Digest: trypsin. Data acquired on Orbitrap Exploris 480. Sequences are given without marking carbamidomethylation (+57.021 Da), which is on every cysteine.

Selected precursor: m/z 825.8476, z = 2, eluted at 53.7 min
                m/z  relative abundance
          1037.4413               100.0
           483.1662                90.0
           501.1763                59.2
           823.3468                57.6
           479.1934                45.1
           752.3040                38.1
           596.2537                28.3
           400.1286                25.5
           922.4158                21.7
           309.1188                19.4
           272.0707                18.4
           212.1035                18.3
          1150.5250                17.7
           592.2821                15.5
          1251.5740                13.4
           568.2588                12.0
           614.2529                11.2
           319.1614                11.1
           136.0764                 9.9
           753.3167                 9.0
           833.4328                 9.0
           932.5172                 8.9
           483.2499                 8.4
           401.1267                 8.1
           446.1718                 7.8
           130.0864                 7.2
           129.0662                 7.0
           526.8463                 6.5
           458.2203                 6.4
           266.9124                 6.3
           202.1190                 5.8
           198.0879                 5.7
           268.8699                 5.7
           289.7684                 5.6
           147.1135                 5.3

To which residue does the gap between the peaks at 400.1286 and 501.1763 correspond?
A gap of 101.0477 fits threonine (T), residue mass 101.0477.

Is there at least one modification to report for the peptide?
Affirmative: cyclisation to pyroglutamate on the N-terminus.

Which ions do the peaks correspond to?
y1 (147.1135), y3 (319.1614), y4 (479.1934), y5 (592.2821), y6 (752.3040), y7 (823.3468), y8 (922.4158), y9 (1037.4413), y10 (1150.5250), y11 (1251.5740), b2 (272.0707), b3 (400.1286), b4 (501.1763), y1-NH3 (130.0864), b4-H2O (483.1662), b5-H2O (596.2537), int DVAC (446.1718)

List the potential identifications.
  (pyro)-QCQTIDVACICGDK	very strong

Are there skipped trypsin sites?
None were missed.

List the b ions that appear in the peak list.
b2, b3 and b4.

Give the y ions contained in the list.
y1, y3, y4, y5, y6, y7, y8, y9, y10 and y11.

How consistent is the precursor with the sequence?
Error in ppm: -2.5 (calculated m/z 825.8497).